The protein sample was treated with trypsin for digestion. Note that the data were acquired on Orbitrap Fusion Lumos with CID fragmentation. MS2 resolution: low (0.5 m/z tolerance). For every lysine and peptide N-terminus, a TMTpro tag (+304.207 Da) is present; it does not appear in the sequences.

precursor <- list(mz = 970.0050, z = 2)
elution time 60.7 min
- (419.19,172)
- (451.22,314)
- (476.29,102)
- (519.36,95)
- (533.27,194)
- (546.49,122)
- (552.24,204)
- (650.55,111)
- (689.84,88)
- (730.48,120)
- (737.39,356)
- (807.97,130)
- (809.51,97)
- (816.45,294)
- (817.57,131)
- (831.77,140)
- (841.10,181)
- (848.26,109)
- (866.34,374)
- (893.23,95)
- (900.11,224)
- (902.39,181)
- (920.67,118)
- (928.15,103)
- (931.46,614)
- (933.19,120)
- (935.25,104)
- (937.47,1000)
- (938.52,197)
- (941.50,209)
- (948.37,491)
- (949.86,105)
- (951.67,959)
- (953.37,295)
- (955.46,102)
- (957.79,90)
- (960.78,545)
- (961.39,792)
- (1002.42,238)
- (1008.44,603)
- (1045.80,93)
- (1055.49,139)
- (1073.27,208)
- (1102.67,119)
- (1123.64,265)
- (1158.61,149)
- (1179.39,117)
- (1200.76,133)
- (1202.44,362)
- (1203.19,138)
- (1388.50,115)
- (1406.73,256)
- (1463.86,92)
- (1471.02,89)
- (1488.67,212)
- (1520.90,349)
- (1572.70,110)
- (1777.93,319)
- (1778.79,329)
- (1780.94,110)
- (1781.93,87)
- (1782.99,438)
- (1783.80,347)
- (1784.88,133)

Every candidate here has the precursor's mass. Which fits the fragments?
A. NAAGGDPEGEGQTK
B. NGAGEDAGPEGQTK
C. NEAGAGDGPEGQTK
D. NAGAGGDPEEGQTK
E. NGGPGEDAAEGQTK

E - NGGPGEDAAEGQTK. Series b and y, matched ions: 10 for A, 13 for B, 9 for C, 10 for D and 19 for E.

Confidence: 99%
Ion assignments:
- 419.19: b1
- 451.22: y1
- 476.29: b2
- 533.27: b3
- 552.24: y2
- 737.39: y4
- 816.45: b6
- 817.57: b6 M+1
- 866.34: y5
- 931.46: b7
- 937.47: y6
- 938.52: y6 M+1
- 961.39: precursor-18^2
- 1002.42: b8
- 1008.44: y7
- 1055.49: b9-18
- 1073.27: b9
- 1123.64: y8
- 1202.44: b10
- 1406.73: y11
- 1463.86: y12
- 1488.67: b13
- 1520.90: y13